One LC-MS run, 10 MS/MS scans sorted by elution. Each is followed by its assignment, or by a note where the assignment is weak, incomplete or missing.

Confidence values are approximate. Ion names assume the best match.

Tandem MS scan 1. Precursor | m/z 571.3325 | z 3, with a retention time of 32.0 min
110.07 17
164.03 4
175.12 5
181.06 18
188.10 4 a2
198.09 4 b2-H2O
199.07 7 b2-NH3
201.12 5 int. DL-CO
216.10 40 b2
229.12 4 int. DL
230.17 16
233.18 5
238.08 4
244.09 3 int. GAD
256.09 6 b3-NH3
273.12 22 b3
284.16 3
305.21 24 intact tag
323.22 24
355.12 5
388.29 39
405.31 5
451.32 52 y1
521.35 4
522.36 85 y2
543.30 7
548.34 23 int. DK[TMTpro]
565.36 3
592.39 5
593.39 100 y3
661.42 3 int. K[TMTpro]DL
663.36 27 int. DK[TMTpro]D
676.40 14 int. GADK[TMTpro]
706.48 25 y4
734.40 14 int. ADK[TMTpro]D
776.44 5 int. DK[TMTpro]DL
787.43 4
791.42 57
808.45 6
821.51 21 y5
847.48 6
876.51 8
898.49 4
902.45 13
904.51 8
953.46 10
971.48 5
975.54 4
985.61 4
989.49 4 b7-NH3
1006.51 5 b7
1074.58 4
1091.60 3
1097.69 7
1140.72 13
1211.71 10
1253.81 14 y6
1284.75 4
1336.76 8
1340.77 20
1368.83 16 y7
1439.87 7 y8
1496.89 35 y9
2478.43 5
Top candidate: SQGADK[TMTpro]DLAAK[TMTpro]
Reliability: firm
Next best: none close
Modified residues: a TMTpro tag on K6 and a TMTpro tag on K11
Formula: C61[13C]14H128N16[15N]4O24
Bonds covered: 9 of 10
Protein's organism: Rattus norvegicus
Order taken from the database: S1-Q2

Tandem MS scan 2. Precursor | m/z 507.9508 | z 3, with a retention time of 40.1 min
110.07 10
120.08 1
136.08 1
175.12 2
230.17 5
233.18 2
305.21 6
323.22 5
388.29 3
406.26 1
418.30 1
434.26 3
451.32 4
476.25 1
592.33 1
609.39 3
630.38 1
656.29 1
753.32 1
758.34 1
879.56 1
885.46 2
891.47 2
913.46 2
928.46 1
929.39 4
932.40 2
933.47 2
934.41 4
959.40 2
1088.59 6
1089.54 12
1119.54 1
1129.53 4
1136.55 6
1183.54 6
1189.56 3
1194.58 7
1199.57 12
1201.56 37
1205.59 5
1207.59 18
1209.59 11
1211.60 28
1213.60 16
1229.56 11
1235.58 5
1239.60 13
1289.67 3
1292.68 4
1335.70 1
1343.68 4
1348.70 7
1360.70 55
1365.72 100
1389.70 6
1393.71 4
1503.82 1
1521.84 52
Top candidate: no peptide assigned

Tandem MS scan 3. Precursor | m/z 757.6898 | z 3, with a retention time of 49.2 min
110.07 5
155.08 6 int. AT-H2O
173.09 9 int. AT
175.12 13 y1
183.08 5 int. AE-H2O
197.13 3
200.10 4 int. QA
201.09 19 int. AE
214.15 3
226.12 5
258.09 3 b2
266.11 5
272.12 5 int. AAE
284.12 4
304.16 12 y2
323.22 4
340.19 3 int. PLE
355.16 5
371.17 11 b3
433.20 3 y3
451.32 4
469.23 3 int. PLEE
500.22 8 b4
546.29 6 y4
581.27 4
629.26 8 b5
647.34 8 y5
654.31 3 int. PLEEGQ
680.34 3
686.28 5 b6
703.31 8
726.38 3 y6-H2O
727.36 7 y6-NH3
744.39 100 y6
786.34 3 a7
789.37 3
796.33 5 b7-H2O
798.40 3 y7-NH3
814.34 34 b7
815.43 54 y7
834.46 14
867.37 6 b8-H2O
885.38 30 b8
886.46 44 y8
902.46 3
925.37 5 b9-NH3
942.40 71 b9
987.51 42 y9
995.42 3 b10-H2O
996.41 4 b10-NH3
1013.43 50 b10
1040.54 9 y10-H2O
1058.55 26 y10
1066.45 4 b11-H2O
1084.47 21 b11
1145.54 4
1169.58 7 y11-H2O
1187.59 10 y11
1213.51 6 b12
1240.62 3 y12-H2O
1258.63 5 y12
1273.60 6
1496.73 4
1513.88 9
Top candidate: C[Carbamidomethyl]PLEEGQAGAAEATAAPTLEER
Reliability: firm
Next best: none close
Modified residues: carbamidomethylation on C1
Formula: C93H151N27O37S
Bonds covered: 20 of 21
Protein's organism: Rattus norvegicus
Order taken from the database: C1-P2

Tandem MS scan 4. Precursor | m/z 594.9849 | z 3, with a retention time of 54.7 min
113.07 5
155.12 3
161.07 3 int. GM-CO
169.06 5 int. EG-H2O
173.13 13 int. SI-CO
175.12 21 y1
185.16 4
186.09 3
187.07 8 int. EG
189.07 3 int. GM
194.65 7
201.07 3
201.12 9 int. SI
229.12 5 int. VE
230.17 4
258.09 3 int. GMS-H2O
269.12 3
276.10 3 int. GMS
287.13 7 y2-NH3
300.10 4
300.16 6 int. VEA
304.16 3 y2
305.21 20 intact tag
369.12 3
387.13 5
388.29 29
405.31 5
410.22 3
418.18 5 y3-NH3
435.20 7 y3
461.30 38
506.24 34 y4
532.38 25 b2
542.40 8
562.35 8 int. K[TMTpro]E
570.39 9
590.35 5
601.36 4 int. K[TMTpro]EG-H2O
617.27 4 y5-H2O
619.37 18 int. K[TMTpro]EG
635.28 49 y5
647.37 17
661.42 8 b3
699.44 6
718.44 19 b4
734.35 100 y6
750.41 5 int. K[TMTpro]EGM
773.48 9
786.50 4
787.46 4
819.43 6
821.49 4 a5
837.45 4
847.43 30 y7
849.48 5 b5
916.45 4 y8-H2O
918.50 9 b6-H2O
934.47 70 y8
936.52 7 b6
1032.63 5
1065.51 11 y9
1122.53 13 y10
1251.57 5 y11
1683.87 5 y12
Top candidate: VK[TMTpro]EGMSIVEAMER
Reliability: firm
Next best: none close
Modified residues: a TMTpro tag on K2
Formula: C69[13C]7H132N18[15N]2O24S2
Bonds covered: 12 of 12
Order taken from the database: none

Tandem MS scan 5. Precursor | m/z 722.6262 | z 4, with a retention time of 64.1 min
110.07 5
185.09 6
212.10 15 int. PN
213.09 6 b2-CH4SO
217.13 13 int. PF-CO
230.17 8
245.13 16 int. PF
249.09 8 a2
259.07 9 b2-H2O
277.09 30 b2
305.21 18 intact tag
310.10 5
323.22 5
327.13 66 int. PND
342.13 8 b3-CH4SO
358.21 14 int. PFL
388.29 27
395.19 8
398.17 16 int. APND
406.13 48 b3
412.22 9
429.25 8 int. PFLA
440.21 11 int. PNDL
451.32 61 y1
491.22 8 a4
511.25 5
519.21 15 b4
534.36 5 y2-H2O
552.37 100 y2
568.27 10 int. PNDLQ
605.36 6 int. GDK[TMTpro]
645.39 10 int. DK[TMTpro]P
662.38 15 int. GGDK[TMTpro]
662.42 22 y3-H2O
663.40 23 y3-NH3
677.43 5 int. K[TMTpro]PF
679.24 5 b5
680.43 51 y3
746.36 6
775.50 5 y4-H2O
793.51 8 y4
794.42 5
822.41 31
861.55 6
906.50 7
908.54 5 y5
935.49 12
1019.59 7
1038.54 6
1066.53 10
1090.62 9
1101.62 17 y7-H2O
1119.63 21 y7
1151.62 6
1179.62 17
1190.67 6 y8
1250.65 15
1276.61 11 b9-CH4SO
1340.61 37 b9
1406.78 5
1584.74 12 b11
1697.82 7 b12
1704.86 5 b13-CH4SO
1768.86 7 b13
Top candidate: M[Oxidation]EEIC[Carbamidomethyl]GGDK[TMTpro]PFLAPNDLQTK[TMTpro]
Reliability: firm
Next best: none close
Modified residues: oxidation on M1, carbamidomethylation on C5, a TMTpro tag on K9 and a TMTpro tag on K20
Formula: C113[13C]14H205N27[15N]4O40S2
Bonds covered: 13 of 19
Protein's organism: Rattus norvegicus
Order taken from the database: M1-E2, G6-K9, P10-F11, P14-N15

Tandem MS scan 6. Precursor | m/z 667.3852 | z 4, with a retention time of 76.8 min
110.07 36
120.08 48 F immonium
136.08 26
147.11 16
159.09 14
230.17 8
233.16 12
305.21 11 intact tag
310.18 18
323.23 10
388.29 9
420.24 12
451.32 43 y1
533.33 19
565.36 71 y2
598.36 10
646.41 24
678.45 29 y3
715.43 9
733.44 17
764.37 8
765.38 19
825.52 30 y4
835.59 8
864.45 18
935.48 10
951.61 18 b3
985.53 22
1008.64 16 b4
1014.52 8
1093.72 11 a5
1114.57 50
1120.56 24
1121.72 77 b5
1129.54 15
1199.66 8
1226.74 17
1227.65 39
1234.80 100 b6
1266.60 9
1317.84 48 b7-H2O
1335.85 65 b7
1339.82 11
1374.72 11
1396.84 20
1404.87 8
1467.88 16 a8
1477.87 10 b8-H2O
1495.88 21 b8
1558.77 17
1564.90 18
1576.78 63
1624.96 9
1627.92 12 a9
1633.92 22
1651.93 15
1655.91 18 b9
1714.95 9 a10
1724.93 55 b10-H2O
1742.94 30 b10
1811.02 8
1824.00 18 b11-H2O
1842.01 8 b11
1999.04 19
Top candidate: [TMTpro]-K[TMTpro]VDGLLTC[Carbamidomethyl]C[Carbamidomethyl]SVFINK[TMTpro]
Reliability: firm
Next best: none close
Modified residues: a TMTpro tag on the N-terminus, a TMTpro tag on K1, carbamidomethylation on C8, carbamidomethylation on C9 and a TMTpro tag on K15
Formula: C100[13C]21H203N23[15N]6O32S2
Bonds covered: 12 of 14
Protein's organism: Rattus norvegicus
Cleavage: one end was not made by the enzyme
Order taken from the database: K1-D3

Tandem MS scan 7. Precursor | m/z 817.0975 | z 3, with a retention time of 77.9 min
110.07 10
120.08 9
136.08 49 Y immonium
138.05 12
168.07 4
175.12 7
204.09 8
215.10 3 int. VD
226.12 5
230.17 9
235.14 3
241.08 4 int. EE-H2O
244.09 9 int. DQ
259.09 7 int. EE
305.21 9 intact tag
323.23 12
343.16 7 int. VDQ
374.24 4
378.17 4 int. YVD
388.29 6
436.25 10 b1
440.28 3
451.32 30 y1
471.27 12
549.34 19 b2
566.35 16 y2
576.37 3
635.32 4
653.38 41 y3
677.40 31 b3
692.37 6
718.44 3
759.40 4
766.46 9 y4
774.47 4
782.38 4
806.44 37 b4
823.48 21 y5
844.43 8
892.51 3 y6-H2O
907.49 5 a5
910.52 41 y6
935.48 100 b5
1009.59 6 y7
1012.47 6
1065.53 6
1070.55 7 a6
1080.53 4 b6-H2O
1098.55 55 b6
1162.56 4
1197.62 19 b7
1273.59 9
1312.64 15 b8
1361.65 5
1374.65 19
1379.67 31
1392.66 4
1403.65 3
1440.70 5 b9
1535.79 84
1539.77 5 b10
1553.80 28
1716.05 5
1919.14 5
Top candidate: [TMTpro]-MIQEEYVDQVSGLSDK[TMTpro]
Reliability: firm
Next best: none close
Modified residues: a TMTpro tag on the N-terminus and a TMTpro tag on K16
Formula: C94[13C]14H175N21[15N]4O36S
Bonds covered: 15 of 15
Protein's organism: Rattus norvegicus
Cleavage: one end was not made by the enzyme
Order taken from the database: none

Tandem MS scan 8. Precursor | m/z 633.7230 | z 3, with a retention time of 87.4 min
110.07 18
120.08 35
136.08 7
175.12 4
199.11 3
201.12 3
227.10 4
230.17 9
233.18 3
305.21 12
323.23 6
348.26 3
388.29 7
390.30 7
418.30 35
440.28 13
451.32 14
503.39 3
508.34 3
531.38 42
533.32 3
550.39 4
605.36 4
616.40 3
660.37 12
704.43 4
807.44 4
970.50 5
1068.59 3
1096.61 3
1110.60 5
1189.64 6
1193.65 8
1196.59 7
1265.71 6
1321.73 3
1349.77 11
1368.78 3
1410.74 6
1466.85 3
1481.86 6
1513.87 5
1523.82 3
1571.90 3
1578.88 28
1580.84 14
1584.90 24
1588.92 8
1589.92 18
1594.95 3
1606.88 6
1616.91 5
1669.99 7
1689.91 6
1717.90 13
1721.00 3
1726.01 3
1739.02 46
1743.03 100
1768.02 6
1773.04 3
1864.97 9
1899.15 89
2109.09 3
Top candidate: no reliable match

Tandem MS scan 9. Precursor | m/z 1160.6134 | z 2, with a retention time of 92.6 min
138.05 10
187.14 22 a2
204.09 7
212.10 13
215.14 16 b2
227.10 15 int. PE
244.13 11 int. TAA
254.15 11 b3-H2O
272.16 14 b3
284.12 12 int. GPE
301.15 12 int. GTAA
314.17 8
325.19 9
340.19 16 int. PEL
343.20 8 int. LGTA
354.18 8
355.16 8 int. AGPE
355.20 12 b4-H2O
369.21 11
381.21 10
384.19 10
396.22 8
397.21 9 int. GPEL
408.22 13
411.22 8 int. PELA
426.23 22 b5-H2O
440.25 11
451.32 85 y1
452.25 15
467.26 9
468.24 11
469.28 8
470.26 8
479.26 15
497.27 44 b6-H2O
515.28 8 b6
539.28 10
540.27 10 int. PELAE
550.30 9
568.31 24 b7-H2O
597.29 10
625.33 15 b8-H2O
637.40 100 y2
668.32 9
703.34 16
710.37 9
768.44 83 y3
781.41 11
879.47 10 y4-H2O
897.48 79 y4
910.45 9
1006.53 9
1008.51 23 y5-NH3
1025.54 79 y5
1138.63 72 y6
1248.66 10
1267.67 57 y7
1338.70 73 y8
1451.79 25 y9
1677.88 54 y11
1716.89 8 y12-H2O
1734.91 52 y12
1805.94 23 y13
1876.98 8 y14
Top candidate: TLGTAAAGPELAELQEMWK[TMTpro]
Reliability: firm
Next best: none close
Modified residues: a TMTpro tag on K19
Formula: C97[13C]7H167N23[15N]2O32S
Bonds covered: 15 of 18
Protein's organism: Rattus norvegicus
Order taken from the database: T1-L2, T4-A5, P9-E10

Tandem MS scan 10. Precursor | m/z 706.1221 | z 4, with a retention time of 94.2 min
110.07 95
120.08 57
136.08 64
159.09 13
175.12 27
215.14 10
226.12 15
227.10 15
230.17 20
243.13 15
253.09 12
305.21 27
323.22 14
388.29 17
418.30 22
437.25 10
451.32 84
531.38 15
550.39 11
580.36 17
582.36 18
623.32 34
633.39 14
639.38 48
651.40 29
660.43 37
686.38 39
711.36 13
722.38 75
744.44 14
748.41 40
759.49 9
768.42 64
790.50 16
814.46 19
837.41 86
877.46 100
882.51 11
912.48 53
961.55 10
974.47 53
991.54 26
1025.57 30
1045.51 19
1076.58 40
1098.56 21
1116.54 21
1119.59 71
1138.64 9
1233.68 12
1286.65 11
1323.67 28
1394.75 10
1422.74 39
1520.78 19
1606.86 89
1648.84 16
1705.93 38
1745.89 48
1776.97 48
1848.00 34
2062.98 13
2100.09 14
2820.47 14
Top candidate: none found

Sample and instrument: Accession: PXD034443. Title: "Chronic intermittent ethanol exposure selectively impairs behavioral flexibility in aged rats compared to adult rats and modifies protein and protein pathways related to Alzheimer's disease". Taxon: Rattus norvegicus. The sample: material: hippocampus; time: young adult (8 weeks old at start); tmt mix: ethanol gavage and water gavage rats; fraction: 19. The digestion used trypsin. For these measurements the instrument was Q Exactive HF.